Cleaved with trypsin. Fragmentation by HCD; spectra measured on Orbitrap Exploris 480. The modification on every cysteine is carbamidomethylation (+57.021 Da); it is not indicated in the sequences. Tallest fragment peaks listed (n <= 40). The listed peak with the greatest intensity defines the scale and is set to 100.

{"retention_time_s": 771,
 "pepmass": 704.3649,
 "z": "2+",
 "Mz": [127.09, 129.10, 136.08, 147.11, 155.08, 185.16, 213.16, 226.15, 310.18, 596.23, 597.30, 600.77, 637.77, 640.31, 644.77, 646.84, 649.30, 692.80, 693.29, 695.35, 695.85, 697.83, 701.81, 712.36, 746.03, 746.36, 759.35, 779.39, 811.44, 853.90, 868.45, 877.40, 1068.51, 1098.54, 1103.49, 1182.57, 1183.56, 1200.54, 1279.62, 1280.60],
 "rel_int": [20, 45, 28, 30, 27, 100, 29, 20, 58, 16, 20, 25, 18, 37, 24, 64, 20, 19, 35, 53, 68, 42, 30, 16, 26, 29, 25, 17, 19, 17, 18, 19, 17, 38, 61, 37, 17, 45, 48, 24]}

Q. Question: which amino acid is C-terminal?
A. Lysine, i.e. K.

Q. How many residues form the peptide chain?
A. The peptide is 13 residues long.

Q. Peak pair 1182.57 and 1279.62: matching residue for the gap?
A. The observed gap, 97.05, agrees with the residue mass of proline (P), 97.05.

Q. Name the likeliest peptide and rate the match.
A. KPNAETAVASEYK 0.90

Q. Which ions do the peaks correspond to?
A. {"129.10": "y1-18", "136.08": "imm. Y", "147.11": "y1", "226.15": "b2", "310.18": "y2", "597.30": "y5", "640.31": "y12^2+", "695.35": "prec-18^2+", "695.85": "prec-17^2+", "712.36": "b7", "811.44": "b8", "868.45": "y8", "1068.51": "y10", "1098.54": "b11", "1182.57": "y11", "1279.62": "y12"}

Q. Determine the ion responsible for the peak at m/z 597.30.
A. Peak at m/z 597.30, assigned y5: the last 5 residues (ASEYK), charge 1+.

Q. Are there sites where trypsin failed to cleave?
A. No missed cleavages.

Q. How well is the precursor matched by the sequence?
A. The calculated m/z comes out at 704.3594, for an error of +7.9 ppm.

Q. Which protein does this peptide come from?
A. Wings apart-like protein homolog (Wapl, Q65Z40), residues 193 to 205.